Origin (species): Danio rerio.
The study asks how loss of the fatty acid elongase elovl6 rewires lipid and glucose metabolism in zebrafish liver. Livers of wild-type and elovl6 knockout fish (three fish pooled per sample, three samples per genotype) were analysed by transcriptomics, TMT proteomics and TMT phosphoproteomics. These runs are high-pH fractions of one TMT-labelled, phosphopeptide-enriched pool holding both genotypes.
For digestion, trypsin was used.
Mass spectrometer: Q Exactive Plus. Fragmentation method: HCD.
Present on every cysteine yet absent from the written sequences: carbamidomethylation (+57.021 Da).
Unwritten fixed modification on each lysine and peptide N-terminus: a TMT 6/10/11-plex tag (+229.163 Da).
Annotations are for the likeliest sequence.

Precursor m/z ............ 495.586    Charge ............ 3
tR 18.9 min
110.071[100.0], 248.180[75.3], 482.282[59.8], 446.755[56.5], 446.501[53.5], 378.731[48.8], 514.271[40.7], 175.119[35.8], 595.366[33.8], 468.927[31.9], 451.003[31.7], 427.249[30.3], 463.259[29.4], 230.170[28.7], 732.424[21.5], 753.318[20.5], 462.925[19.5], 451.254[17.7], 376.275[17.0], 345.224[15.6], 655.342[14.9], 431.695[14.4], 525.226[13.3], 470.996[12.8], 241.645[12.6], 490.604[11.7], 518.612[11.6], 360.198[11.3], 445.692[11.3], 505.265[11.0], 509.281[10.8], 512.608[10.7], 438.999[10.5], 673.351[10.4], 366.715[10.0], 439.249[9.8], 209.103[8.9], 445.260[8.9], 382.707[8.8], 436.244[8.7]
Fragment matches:
110.07 H immonium
482.28 y4
175.12 y1
595.37 y5
427.25 b2-H3PO4
463.26 parent-H3PO4 3+ M+1
230.17 whole tag
732.42 y6
753.32 b4
462.93 parent-H3PO4 3+
345.22 y3
655.34 b4-H3PO4
525.23 b2
241.65 y4 2+
445.69 b5 2+
366.72 y6 2+
209.10 internal HA
Best candidate: S[+79.9663]QPMHIHAVR (firm, 99%)
Modifications: phosphorylation on S1 | Chemical formula: C58[13C]4H103N19[15N]O18PS | Calculated monoisotopic mass: 1483.7322 Da | Explained intensity: 47% | Order not fixed by the main ion series: S1-Q2, P3-M4, A8-V9